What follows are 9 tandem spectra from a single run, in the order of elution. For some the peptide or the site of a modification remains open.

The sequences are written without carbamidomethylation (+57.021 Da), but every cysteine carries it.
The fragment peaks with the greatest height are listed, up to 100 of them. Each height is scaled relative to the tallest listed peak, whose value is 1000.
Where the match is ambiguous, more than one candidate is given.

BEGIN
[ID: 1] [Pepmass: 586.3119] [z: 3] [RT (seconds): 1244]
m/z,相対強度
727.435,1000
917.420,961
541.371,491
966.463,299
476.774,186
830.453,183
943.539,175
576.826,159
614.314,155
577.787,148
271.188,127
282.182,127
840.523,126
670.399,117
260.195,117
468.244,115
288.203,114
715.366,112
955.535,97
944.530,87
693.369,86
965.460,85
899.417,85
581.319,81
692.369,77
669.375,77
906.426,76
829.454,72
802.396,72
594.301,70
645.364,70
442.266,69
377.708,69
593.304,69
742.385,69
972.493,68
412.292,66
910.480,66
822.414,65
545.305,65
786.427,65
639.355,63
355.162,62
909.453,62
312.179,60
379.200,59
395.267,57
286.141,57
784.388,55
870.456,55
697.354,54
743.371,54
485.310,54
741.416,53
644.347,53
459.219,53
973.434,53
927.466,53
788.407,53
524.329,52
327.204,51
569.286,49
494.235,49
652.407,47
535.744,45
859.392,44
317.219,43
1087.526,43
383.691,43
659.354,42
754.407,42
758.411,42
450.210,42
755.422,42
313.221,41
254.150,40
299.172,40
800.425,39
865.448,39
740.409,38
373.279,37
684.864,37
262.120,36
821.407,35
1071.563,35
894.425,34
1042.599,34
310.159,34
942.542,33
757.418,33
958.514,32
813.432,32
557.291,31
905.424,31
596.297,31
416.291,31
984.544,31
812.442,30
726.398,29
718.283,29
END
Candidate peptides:
1. KALEGDTSDIGEPAILK: highly likely, 90%
Modified residues: none; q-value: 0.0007; Order not fixed by the main ion series: K1-L3, G5-D6, P13-A14, L16-K17
Assignments: 727.44 (y7), 917.42 (b9), 541.37 (y5), 614.31 (b6), 271.19 (y5^2), 282.18 (int PAI), 840.52 (y8), 260.20 (y2), 715.37 (b7), 955.54 (y9), 899.42 (b9-18), 802.40 (b8), 442.27 (b4), 355.16 (int GEPA), 395.27 (int PAIL), 286.14 (int DIG), 784.39 (b8-18), 697.35 (b7-18), 459.22 (b9^2), 652.41 (y6-18), 535.74 (b11-17^2), 1087.53 (b11), 450.21 (b9-18^2), 313.22 (b3), 373.28 (y3), 1042.60 (y10), 596.30 (b6-18)

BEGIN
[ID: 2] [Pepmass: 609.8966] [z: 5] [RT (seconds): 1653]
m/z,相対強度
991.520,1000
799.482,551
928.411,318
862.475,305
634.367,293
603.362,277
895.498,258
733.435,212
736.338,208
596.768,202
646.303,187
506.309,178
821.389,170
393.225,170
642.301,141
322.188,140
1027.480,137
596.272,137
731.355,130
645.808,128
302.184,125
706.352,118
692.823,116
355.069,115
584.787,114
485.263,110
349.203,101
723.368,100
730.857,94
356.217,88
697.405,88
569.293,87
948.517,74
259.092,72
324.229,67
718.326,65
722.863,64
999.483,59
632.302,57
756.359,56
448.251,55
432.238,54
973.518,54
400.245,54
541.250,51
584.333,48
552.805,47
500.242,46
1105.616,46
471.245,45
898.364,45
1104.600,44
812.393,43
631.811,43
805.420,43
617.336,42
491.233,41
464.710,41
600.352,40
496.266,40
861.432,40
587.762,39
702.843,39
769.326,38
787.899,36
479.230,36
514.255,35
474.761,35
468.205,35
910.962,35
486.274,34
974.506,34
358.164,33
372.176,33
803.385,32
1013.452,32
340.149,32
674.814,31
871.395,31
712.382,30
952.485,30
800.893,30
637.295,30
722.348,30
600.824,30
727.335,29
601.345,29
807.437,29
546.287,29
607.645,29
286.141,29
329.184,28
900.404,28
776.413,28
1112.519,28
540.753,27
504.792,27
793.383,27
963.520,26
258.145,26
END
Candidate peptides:
1. N(deam)KDFTDRDAQVLGLSTDSEFVHHAWR: more likely than not, 80%
2. NKDFTDRDAQ(deam)VLGLSTDSEFVHHAWR: less likely, 5%
Too few site-determining ions to place the modification firmly.
Protein's organism: Myxococcus xanthus
Assignments under the best match: 736.34 (y12^2), 596.77 (b10^2), 646.30 (b11^2), 821.39 (y14^2), 642.30 (y10^2), 731.36 (b13^2), 706.35 (y5), 692.82 (y11^2), 584.79 (y9^2), 723.37 (y19^3), 569.29 (y4), 432.24 (y3), 812.39 (y14-18^2), 805.42 (y6), 491.23 (y12^3), 587.76 (b10-18^2), 702.84 (b12^2), 787.90 (b14^2), 952.49 (y7), 637.30 (b11-18^2), 722.35 (b13-18^2), 727.34 (y12-18^2), 1112.52 (b20-17^2), 258.15 (int GLS)

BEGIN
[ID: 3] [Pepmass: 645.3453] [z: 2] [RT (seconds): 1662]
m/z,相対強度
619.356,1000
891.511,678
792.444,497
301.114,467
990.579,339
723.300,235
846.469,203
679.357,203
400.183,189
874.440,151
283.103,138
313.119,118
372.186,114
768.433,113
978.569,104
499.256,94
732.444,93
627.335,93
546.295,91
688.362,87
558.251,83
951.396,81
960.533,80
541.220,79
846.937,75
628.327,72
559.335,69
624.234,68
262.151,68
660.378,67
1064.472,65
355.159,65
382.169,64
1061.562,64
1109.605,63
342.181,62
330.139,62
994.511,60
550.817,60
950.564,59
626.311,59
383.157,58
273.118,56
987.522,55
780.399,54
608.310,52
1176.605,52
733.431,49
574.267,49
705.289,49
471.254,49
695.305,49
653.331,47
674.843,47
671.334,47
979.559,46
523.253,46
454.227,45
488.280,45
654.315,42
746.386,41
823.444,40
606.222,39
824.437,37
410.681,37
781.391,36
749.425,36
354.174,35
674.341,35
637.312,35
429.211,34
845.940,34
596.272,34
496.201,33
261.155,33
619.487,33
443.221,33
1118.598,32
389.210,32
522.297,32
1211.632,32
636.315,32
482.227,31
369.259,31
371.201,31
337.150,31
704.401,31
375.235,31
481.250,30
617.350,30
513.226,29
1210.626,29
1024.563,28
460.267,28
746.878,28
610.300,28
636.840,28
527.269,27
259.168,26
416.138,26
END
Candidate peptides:
1. LDTNNIPFLSR: almost certain, 99%
Modified residues: none; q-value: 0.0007; Order not fixed by the main ion series: S10-R11
Assignments: 619.36 (y5), 846.47 (y7), 732.44 (y6), 558.25 (b5), 960.53 (y8), 541.22 (b5-17), 262.15 (y2), 1061.56 (y9), 330.14 (int TNN), 1176.61 (y10), 653.33 (b6-18), 671.33 (b6), 654.32 (b6-17), 443.22 (int TNNI), 522.30 (y4), 375.24 (y3), 636.84 (p-17^2)

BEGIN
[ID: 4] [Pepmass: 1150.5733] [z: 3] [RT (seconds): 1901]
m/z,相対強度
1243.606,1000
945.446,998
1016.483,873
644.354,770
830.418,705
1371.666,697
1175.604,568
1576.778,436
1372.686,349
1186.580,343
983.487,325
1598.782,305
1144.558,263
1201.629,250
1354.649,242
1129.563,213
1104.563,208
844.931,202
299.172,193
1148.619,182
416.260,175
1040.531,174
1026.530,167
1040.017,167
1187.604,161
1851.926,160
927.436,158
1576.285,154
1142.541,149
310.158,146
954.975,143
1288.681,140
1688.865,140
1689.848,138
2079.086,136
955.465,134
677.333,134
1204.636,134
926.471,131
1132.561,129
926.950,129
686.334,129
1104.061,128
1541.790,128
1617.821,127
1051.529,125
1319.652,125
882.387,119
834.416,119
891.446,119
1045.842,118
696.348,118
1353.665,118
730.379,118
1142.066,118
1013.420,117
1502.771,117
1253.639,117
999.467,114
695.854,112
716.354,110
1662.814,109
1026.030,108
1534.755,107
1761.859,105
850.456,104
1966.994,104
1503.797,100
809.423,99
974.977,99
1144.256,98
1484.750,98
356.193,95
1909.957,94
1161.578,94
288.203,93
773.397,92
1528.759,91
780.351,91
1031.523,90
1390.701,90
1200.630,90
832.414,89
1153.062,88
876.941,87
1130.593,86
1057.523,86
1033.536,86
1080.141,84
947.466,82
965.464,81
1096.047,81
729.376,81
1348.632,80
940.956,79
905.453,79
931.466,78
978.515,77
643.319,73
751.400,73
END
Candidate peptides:
1. IGQPGIQFHAVK(bio)DAYGGIQGGLAN(deam)GEPMQIR: highly likely, 90%
Modified residues: biotinylation on K12 and deamidation on N24; Protein's organism: Myxococcus xanthus; Order not fixed by the main ion series: I1-Q3, P4-H9, A10-V11, P27-M28, I30-R31
Assignments: 1243.61 (y12), 945.45 (y8), 1016.48 (y9), 644.35 (y5), 830.42 (y7), 1371.67 (y13), 1576.78 (y28^2+i), 1186.58 (y11), 983.49 (b17^2), 1598.78 (y16), 1144.56 (p-18^3), 1354.65 (y13-17), 1129.56 (y10), 1104.56 (b19^2+i), 844.93 (b14^2), 299.17 (b3), 1148.62 (b11), 416.26 (y3), 1040.02 (b18^2), 1851.93 (b15), 927.44 (y8-18), 1576.29 (y28^2), 1142.54 (y20-18^2), 954.98 (b16^2), 1688.87 (b14), 677.33 (y13-18^2), 926.47 (b15^2), 1132.56 (b20^2), 686.33 (y13^2), 1104.06 (b19^2), 1541.79 (y15), 1617.82 (b13), 1353.67 (y13-18), 1502.77 (b12), 999.47 (y9-17), 1761.86 (y17), 809.42 (b13^2), 974.98 (b17-17^2), 1484.75 (y14), 356.19 (int GGIQ), 288.20 (y2), 773.40 (y6), 1130.59 (b11-18), 965.46 (y19-18^2), 978.52 (b9)

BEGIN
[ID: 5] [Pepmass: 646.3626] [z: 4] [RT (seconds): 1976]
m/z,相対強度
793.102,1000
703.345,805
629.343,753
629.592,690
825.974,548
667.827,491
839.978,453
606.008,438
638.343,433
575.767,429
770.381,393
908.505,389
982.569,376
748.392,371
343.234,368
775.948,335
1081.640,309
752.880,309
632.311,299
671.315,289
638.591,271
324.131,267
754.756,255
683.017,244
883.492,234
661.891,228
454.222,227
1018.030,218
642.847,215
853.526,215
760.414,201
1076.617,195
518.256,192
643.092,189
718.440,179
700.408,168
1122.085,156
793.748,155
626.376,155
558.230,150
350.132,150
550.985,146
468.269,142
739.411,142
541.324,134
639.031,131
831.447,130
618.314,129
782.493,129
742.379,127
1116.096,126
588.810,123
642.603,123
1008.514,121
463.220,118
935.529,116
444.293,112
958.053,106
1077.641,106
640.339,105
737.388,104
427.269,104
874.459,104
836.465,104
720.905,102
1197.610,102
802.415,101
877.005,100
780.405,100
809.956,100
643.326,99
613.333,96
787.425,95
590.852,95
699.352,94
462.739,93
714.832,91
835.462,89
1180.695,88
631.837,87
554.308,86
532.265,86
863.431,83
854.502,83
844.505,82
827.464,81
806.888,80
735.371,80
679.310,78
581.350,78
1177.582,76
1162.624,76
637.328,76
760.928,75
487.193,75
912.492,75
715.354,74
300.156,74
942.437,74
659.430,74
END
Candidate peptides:
1. LGQSGGLFATPIINHPEVGILGVHR: more likely than not, 75%
Assignments: 825.97 (y15^2), 1076.62 (y10), 550.99 (y15^3), 468.27 (y4), 831.45 (b9), 742.38 (b8-18), 720.91 (y13^2), 613.33 (b7), 581.35 (y5)

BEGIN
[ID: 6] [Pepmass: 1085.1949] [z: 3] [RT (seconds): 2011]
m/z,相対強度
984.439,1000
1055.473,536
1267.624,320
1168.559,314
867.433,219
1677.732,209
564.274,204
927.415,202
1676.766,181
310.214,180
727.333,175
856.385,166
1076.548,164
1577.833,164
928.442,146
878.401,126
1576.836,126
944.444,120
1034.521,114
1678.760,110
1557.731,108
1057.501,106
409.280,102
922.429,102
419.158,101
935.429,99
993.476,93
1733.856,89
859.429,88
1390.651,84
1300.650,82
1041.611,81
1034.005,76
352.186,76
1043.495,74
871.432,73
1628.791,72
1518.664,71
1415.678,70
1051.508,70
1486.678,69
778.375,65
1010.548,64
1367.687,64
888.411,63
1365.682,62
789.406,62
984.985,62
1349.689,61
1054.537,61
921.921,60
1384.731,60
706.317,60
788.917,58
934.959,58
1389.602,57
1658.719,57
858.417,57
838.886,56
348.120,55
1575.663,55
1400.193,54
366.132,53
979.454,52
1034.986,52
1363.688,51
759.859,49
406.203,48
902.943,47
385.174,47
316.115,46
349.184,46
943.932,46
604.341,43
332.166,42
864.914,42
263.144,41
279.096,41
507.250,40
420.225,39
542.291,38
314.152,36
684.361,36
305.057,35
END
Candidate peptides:
1. MSIYDASMKYQAEGTPLVVLAGAEYGTGSSR as its M+1 isotope: almost certain, 99%
Modified residues: none; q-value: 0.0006; Order not fixed by the main ion series: M1-I3, Y4-A12, P16-L17, S29-R31
Assignments: 984.44 (y10), 1055.47 (y11), 1267.62 (y13), 1168.56 (y12), 564.27 (y6), 927.42 (y9), 310.21 (int PLV), 727.33 (y7), 856.39 (y8), 1577.83 (y16+i), 878.40 (b16-18^2), 1576.84 (y16), 409.28 (int PLVV), 935.43 (b17-17^2), 993.48 (b18^2), 859.43 (y18-17^2), 1034.01 (b19-18^2), 1518.66 (b13), 1415.68 (b27-17^2), 1349.69 (y14-17), 788.92 (y16^2), 1389.60 (b12), 1658.72 (b15-18), 1575.66 (b14), 406.20 (y4), 385.17 (int EGTP), 349.18 (y3), 943.93 (b17^2), 332.17 (b3), 279.10 (int YD), 507.25 (y5), 420.23 (int KYQ), 314.15 (b3-18)

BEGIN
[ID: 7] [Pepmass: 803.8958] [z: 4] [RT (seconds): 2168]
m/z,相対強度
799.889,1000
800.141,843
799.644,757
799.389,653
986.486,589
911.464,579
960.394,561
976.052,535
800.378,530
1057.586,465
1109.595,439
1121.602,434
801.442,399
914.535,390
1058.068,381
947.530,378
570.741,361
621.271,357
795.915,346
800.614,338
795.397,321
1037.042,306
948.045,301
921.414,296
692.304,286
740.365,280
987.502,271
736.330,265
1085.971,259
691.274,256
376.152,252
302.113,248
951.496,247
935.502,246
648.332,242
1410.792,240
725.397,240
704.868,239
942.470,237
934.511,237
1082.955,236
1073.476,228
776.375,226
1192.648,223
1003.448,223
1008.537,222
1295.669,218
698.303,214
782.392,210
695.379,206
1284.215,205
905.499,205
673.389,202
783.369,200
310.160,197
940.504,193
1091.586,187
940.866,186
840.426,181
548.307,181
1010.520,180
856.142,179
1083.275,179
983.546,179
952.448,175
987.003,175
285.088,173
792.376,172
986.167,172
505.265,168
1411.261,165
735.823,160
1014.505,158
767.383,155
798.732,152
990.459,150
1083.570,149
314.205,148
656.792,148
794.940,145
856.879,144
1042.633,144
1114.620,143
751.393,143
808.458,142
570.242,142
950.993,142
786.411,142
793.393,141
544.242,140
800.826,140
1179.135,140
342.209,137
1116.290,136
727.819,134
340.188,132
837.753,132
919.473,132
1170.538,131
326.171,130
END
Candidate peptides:
1. MQM(ox)ALES(-h2o)VDHTAASIEEEAEKIQANELVK: less likely, 15%
2. MQM(ox)ALESVD(-h2o)HTAASIEEEAEKIQANELVK: less likely, 10%
3. MQM(ox)ALE(-h2o)SVDHTAASIEEEAEKIQANELVK: less likely, 5%
Too few site-determining ions to place the modification firmly.
Assignments under the best match: 799.89 (p-17^4+i), 800.14 (p-17^4+2i), 799.64 (p-17^4), 799.39 (p-18^4), 801.44 (y7), 914.54 (y8), 570.74 (b10^2), 621.27 (b11^2), 1037.04 (y19^2), 921.41 (b17^2), 692.30 (b13^2), 736.33 (b14^2+i), 1085.97 (b20^2), 951.50 (y17^2+i), 942.47 (y17-17^2), 673.39 (y6), 783.37 (b15-18^2), 792.38 (b15^2), 735.82 (b14^2), 656.79 (b12^2), 856.88 (b16^2), 1042.63 (y9), 950.99 (y17^2)

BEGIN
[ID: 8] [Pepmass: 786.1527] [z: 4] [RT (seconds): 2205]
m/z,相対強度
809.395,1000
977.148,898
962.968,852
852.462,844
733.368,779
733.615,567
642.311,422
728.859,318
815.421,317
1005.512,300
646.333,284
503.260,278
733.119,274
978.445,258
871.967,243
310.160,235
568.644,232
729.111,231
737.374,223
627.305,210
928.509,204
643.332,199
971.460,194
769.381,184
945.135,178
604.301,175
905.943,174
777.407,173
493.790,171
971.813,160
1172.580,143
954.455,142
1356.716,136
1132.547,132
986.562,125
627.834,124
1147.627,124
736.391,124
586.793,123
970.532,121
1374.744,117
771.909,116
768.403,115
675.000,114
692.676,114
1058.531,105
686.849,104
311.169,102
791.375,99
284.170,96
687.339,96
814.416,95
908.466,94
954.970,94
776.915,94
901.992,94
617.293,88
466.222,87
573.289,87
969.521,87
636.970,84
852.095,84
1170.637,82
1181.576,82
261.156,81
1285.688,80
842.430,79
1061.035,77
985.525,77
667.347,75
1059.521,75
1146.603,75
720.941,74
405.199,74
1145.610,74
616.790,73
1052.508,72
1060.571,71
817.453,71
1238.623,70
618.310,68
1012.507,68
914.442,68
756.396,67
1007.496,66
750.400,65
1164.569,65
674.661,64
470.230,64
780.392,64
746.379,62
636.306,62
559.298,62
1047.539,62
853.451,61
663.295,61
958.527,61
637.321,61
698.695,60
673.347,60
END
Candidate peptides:
1. VLPPMEIVFLDREEK(bio)NPVYSFQHK: about even, 40%
Assignments: 809.40 (y6), 977.15 (y22^3), 728.86 (y10-17^2), 1005.51 (y8), 646.33 (y5), 503.26 (y8^2), 737.37 (y10^2), 1172.58 (y17-18^2), 1058.53 (y15^2), 311.17 (int NPV), 791.38 (y6-18), 284.17 (y2), 908.47 (y7), 1181.58 (y17^2), 667.35 (b6), 405.20 (y6^2), 559.30 (y4)

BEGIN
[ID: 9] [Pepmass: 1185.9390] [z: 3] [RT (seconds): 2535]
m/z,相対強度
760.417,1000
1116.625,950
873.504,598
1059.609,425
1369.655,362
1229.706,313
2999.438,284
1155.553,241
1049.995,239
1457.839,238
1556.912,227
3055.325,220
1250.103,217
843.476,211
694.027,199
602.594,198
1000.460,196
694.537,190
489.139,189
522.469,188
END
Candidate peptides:
1. TQTSPTGQK(bio)DVSTQQWVDLLGSVLPTQSVTK: less likely, 30%
Assignments: 760.42 (y7), 1116.63 (y11), 873.50 (y8), 1059.61 (y10), 1369.66 (b11), 1229.71 (y12), 1155.55 (b9), 1050.00 (b17^2), 1457.84 (y14), 1556.91 (y15), 1000.46 (b16^2)

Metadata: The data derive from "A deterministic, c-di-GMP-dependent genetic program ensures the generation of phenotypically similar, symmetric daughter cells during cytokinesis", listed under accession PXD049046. Sample source (organism): Myxococcus xanthus. The study asks how the diguanylate cyclase DmxA is recruited to the cell division site in Myxococcus xanthus and how its cytokinesis-timed c-di-GMP burst yields phenotypically similar daughter cells. Proximity labelling with miniTurbo-tagged baits (DmxA, FtsK) versus an sfGFP-miniTurbo control was used in cephalexin-treated cells to find divisome partners. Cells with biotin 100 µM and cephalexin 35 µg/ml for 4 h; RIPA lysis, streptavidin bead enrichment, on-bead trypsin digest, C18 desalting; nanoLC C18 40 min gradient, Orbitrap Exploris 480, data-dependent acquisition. Recorded for this sample: material: cells; treatment: biotin 100 µM and cephalexin 35 µg/ml; time: 4 h; medium: 1% CTT liquid medium; extract: streptavidin enrichment of biotinylated proteins, on-bead tryptic digest. Digestion of the proteins employed trypsin. Fragmentation by HCD; spectra measured on Orbitrap Exploris 480.